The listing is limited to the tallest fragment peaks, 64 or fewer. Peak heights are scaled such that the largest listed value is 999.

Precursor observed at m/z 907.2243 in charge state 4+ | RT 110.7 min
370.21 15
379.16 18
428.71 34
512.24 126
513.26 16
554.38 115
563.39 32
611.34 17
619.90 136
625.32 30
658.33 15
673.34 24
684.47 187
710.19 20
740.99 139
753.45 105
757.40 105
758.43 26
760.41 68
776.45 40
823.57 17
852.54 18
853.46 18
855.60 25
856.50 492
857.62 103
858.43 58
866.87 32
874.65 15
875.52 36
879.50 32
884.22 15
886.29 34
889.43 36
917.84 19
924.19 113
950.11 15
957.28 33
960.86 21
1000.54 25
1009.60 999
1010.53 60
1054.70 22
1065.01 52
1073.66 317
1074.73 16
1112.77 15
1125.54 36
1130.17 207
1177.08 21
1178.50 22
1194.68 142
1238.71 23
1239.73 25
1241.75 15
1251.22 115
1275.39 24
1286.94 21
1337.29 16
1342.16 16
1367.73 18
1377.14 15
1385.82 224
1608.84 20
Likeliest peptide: (tmt)-TPETVVPTALELQPSTSTDRPVTSEPTSQATR, probability 0.99
PTMs: a TMT 6/10/11-plex tag on the N-terminus
Chemical formula: C151[13C]4H258N41[15N]O57
Monoisotopic mass: 3624.8686 Da
Mass error: -0.1 ppm
Bonds covered: 15 of 31
Species: Homo sapiens
Observed mass: 3624.868 Da
Order not shown by the fragments: T1-T4, P7-T8, S15-T16, S17-R20, P21-V22, T23-S24, P26-R32
Explained peaks:
370.21 15 none
379.16 18 none
428.71 34 b6(2+)
512.24 126 none
513.26 16 none
554.38 115 none
563.39 32 none
611.34 17 none
619.90 136 b10(2+)
625.32 30 none
658.33 15 b4
673.34 24 y19(3+)
684.47 187 b11(2+)
710.19 20 none
740.99 139 b12(2+)
753.45 105 none
757.40 105 b5
758.43 26 b5 iso1
760.41 68 y7
776.45 40 none
823.57 17 none
852.54 18 none
853.46 18 none
855.60 25 none
856.50 492 b6
857.62 103 b6 iso1
858.43 58 none
866.87 32 y16(2+)
874.65 15 none
875.52 36 none
879.50 32 none
884.22 15 none
886.29 34 none
889.43 36 y8
917.84 19 none
924.19 113 y26(3+)
950.11 15 none
957.28 33 y27(3+)
960.86 21 y18(2+)
1000.54 25 y19-H2O(2+)
1009.60 999 y19(2+)
1010.53 60 none
1054.70 22 b8
1065.01 52 none
1073.66 317 y20(2+)
1074.73 16 none
1112.77 15 none
1125.54 36 b9
1130.17 207 y21(2+)
1177.08 21 b20(2+)
1178.50 22 none
1194.68 142 y22(2+)
1238.71 23 b10
1239.73 25 none
1241.75 15 none
1251.22 115 y23(2+)
1275.39 24 b22(2+)
1286.94 21 y24(2+)
1337.29 16 none
1342.16 16 none
1367.73 18 b11
1377.14 15 none
1385.82 224 y26(2+)
1608.84 20 b13

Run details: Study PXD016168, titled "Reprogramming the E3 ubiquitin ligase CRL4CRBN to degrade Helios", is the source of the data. organism=Homo sapiens. Enzymatic digestion was performed using trypsin. Fragmentation was carried out by CID, with Orbitrap Fusion Lumos as the instrument. Low-resolution MS/MS; allow 0.5 m/z on fragment masses.